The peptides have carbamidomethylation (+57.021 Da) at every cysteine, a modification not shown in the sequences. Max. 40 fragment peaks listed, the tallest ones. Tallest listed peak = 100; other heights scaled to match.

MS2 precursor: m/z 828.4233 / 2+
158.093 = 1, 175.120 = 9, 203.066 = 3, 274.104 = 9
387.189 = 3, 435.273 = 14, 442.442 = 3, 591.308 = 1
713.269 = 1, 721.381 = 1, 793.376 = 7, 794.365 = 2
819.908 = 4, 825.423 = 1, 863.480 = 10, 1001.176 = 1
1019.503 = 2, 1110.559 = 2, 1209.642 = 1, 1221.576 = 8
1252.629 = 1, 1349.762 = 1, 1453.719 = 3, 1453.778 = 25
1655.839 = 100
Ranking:
  SDAIVVADKQGDLFR, carrying a sodium ion in place of a proton (+21.982 Da) at an undetermined site	40%
  other	60%
Observed mass: 1654.832 Da
Ions assigned:
1655.839 precursor
1453.778 y13
435.273 y3
863.480 y7
175.120 y1
274.104 b3
1221.576 b12
793.376 b8
819.908 precursor-17^2+
387.189 b4
203.066 b2
1252.629 y11-17
158.093 y1-17

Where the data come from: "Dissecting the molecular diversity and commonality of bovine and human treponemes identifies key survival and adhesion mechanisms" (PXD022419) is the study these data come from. Sample conditions: material: cell pellet. The digest was prepared with trypsin. Data were collected on Q Exactive.